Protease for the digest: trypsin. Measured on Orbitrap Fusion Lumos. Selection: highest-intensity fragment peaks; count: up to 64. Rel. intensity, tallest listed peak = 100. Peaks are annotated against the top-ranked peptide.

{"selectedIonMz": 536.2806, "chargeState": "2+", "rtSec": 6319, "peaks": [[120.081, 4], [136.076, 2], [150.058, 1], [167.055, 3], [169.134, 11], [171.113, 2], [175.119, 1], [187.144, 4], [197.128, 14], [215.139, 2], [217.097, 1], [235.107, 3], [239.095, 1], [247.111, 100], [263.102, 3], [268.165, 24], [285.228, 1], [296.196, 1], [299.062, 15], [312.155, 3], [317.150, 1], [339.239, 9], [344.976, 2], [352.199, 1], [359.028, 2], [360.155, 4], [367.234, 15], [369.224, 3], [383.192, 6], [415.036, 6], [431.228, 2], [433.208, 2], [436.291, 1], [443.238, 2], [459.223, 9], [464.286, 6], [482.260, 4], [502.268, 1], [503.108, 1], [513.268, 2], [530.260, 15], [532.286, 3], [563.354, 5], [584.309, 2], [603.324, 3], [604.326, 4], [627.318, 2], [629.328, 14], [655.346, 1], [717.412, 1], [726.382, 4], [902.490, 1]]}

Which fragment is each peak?
150.058  y1
247.111  y2
263.102  b2
360.155  b3
459.223  b4
530.260  b5
629.328  b6
726.382  b7
235.107  a2
431.228  a4
502.268  a5
169.134  int. PV-CO
171.113  int. VA
197.128  int. PV
268.165  int. PVA
296.196  int. VPV
312.155  int. DPV
367.234  int. PVAV
383.192  int. DPVA
464.286  int. PVAVP
563.354  int. PVAVPV
120.081  imm. F

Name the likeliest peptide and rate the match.
FDPVAVPVPM
Match confidence: very strong, 99%